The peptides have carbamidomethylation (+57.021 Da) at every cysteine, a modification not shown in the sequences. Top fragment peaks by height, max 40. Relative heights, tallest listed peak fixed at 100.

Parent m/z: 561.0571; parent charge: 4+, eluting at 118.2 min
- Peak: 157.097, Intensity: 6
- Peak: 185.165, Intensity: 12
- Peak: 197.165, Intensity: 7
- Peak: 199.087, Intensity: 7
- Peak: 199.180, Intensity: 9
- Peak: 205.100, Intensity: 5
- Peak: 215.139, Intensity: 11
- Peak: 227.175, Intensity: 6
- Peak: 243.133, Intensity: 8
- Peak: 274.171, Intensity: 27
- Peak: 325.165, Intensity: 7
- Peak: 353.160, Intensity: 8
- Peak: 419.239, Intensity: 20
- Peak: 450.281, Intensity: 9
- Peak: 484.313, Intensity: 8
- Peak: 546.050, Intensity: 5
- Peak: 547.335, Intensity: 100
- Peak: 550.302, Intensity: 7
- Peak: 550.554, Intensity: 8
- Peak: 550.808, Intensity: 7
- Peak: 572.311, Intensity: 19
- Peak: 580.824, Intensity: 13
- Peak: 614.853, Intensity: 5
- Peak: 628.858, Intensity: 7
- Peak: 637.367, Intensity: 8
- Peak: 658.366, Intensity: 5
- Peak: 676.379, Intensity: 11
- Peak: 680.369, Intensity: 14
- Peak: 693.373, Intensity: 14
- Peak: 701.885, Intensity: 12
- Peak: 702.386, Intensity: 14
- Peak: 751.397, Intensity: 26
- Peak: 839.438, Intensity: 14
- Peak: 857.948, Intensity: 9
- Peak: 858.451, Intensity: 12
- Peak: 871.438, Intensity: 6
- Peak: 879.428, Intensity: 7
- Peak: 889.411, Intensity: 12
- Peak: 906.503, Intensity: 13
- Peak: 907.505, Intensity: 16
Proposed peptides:
1) [+43.0058]-KLLEPVDHGKIEYEPFRK	90%
Modified residues: carbamylation on the N-terminus; Formula: C103H161N27O29; Calculated mass: 2240.1954 Da; Matched intensity: 56%; Organism: Homo sapiens; Precursor neutral mass: 2240.199 Da
Peak assignments: 450.281 y(3), 547.335 y(4), 274.171 y(4)++, 676.379 y(5), 839.438 y(6), 857.948 y(14)++, 580.824 b(10)++, 637.367 b(11)++, 701.885 b(12)++, 658.366 y(5)-H2O, 628.858 b(11)-NH3++, 693.373 b(12)-NH3++, 199.180 LL-CO internal, 215.139 LE-CO internal, 227.175 LL internal, 243.133 LE internal, 702.386 b(12)++ isotope, 858.451 y(14)++ isotope

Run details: The analysed material came from Homo sapiens. Experimental condition: strain: LoVo. The peptides result from digestion with trypsin. MS/MS fragmentation: HCD.